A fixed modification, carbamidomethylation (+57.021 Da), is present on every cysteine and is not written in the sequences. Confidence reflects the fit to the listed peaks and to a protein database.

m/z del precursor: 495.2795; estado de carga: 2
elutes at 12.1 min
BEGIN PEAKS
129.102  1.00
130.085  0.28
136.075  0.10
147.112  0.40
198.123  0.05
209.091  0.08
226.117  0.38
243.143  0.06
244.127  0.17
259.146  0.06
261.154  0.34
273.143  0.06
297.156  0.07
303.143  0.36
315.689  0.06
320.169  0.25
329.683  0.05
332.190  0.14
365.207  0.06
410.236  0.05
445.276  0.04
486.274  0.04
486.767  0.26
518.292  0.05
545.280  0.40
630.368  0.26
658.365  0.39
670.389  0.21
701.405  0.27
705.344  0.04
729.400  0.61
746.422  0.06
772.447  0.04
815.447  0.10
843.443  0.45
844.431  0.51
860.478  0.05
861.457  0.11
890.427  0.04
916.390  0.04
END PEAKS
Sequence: YRPQIANK [99%]
PTMs: none | Formula: C44H72N14O12 | Monoisotopic mass: 988.5454 Da | Precursor mass error: -1.0 ppm | Share of listed intensity explained: 85% | Source protein: RRM domain-containing protein (CELE_T07F10.3, Q22318) | Location: 319-326 | Observed mass: 988.544 Da | Residues the ladder does not order: Y1-R2, P3-Q4
Peak identities: 147.112: y1, 261.154: y2, 332.190: y3, 445.276: y4, 670.389: y6, 320.169: b2, 545.280: b4, 273.143: b4++, 658.365: b5, 329.683: b5++, 729.400: b6, 365.207: b6++, 843.443: b7, 129.102: y1-H2O, 130.085: y1-NH3, 243.143: y2-H2O, 244.127: y2-NH3, 303.143: b2-NH3, 630.368: a5, 701.405: a6, 815.447: a7, 486.274: prec-H2O++, 486.767: prec-NH3++, 198.123: internal PQ-CO, 226.117: internal PQ, 410.236: internal PQIA, 136.075: imm(Y)

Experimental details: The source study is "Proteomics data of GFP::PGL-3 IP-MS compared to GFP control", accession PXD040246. Taxon: Caenorhabditis elegans. Sample details: material: embryos; treatment: heat stress (26 °C); extract: GFP-Trap immunoprecipitation. Enzyme used for proteolysis: trypsin. Acquisition: HCD on Orbitrap Exploris 480.